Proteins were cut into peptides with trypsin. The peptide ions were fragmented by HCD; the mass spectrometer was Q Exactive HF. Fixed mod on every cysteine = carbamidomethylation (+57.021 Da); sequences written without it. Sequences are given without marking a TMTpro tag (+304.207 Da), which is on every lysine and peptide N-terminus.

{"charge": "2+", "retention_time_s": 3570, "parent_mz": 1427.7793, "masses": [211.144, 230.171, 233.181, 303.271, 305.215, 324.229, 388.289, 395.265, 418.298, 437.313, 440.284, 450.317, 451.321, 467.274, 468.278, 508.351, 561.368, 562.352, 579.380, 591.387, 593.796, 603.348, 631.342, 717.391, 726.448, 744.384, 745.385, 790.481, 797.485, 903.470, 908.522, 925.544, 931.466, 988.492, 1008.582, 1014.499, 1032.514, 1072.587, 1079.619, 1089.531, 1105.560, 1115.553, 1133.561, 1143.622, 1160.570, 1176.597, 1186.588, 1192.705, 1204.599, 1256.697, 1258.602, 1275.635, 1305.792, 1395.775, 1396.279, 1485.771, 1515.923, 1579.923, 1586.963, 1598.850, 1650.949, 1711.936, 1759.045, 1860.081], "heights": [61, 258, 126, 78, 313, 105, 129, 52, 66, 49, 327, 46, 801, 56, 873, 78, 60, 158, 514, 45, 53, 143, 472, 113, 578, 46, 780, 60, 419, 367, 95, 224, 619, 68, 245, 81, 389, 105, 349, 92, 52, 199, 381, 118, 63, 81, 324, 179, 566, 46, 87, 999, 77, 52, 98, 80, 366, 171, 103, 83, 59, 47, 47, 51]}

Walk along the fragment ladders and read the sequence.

The precursor ion (m/z 1427.7793, charge 2+) has a neutral mass of 2853.544 Da.

y series | from C-terminus | start H2O + H+ (19.018):
y1 451.321: +432.303 = K(+304.21)
y2 579.380: +128.059 = Q
y3 726.448: +147.068 = F
y4 797.485: +71.037 = A
y5 925.544: +128.059 = Q
y6 1072.587: +147.043 = M(+15.99)
y7 1143.622: +71.035 = A
y8 1256.697: +113.075 = L/I
y? 1579.923: +323.226 = a gap, not read here
y? 1650.949: +71.026 = A
From the end of the y ladder to the whole peptide (MH+): 1203.60 = a gap, not read here

b series | from N-terminus | start H+ (1.007):
b1 468.278: +467.271 = Y with the terminal +304.21
b2 631.342: +163.064 = Y
b3 745.385: +114.043 = N
b4 931.466: +186.081 = W
b5 1032.514: +101.048 = T
b6 1133.561: +101.047 = T
b7 1204.599: +71.038 = A
b8 1275.635: +71.036 = A
b10 1485.771: +210.136 = maybe L/I + P; order not shown
b11 1598.850: +113.079 = L/I
b12 1711.936: +113.086 = L/I

That gives YYNWTTAA<gap 210.136>LLAM[Oxidation]QAFQK; these steps do not settle the rest. L is written for L/I.

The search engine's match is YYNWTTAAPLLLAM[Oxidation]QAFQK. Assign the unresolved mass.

PL weighs 210.137, for the gap of 210.136.
Its calculated mass is 2853.538 Da, and the precursor gives 2853.544.

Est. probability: 99%
Assigned peaks: b8 = 1275.64, b1 = 468.28, y1 = 451.32, b3 = 745.39, b4 = 931.47, y3 = 726.45, b7 = 1204.60, y2 = 579.38, b2 = 631.34, y4 = 797.49, b5 = 1032.51, b6 = 1133.56, a4 = 903.47, y11-CH4SO = 1515.92, y7-CH4SO = 1079.62, a1 = 440.28, b7-H2O = 1186.59, tag ion = 305.22, y6-CH4SO = 1008.58, y5 = 925.54, b6-H2O = 1115.55, y8-CH4SO = 1192.71, y11 = 1579.92, y2-NH3 = 562.35, a2 = 603.35, y7 = 1143.62, a3 = 717.39, PLL internal = 324.23, y6 = 1072.59, y12-CH4SO = 1586.96, parent-CH4SO++ iso1 = 1396.28, y5-NH3 = 908.52, b8-NH3 = 1258.60, b11 = 1598.85, a7 = 1176.60, b5-H2O = 1014.50, b10 = 1485.77, PLLLA internal = 508.35, y9-CH4SO = 1305.79, PL internal = 211.14, y2-H2O = 561.37, y12 = 1650.95, APLL internal = 395.27, a6 = 1105.56, parent-CH4SO++ = 1395.78, PLLL internal = 437.31, y14-CH4SO = 1759.05, b12 = 1711.94, y8 = 1256.70